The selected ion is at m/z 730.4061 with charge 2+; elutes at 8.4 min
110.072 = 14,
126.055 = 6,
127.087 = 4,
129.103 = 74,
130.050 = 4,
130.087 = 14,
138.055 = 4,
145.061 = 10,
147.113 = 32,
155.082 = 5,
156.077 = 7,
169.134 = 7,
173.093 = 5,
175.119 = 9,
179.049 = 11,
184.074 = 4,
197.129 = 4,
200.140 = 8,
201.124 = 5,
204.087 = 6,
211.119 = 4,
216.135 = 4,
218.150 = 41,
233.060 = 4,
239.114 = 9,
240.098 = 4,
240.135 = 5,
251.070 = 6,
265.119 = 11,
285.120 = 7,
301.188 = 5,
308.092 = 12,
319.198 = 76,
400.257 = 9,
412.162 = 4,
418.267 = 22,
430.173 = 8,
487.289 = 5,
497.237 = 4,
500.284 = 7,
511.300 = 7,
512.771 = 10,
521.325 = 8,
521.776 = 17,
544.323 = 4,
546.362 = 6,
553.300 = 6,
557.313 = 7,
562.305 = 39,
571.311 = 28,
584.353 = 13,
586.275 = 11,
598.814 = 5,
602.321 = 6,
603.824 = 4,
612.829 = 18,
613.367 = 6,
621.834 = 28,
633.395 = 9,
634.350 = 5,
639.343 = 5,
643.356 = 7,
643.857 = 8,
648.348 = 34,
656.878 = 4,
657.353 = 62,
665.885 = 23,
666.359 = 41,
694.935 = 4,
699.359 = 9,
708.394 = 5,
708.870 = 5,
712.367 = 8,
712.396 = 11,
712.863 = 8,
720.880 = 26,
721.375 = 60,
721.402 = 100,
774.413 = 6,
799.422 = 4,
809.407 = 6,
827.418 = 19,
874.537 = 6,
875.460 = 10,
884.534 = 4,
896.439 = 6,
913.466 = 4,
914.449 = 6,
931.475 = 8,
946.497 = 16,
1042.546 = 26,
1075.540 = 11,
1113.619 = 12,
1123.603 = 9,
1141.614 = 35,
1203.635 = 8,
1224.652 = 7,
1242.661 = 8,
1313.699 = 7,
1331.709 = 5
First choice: EYHRLQSKVTAK
Confidence: near certain, 99%
Alternative assignments: none
Theoretical neutral mass: 1458.7943 Da
Intensity explained: 66%
Bonds covered: 11 of 11
From protein: Argininosuccinate synthase (Ass1, P16460)
Species: Mus musculus
Neutral mass: 1458.798 Da
Order not fixed by the main ion series: none
What each peak is: 110.072 (imm(H)); 129.103 (y1-H2O); 130.087 (y1-NH3); 147.113 (y1); 155.082 (internal TA-H2O); 173.093 (internal TA); 200.140 (y2-H2O); 201.124 (y2-NH3); 216.135 (internal SK); 218.150 (y2); 265.119 (a2); 301.188 (y3-H2O); 319.198 (y3); 400.257 (y4-H2O); 412.162 (b3-H2O); 418.267 (y4); 430.173 (b3); 512.771 (b8-H2O++); 521.776 (b8++); 546.362 (y5); 562.305 (b9-H2O++); 571.311 (b9++); 584.353 (y10++); 586.275 (b4); 612.829 (b10-H2O++); 621.834 (b10++); 633.395 (y6); 648.348 (b11-H2O++); 656.878 (y11-H2O++); 657.353 (b11++); 665.885 (y11++); 699.359 (b5); 721.402 (prec-H2O++); 799.422 (a6); 809.407 (b6-H2O); 827.418 (b6); 874.537 (y8); 896.439 (b7-H2O); 914.449 (b7); 1042.546 (b8); 1113.619 (a9); 1123.603 (b9-H2O); 1141.614 (b9); 1224.652 (b10-H2O); 1242.661 (b10); 1313.699 (b11)

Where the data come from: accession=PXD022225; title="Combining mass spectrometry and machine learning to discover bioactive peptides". Sample source (organism): Mus musculus. The sample: material: liver; strain: C57BL/KS; genotype: Lepr db/+; health: lean control; time: age 15 weeks. Enzyme: none (no digestion step). The spectra were recorded with HCD fragmentation.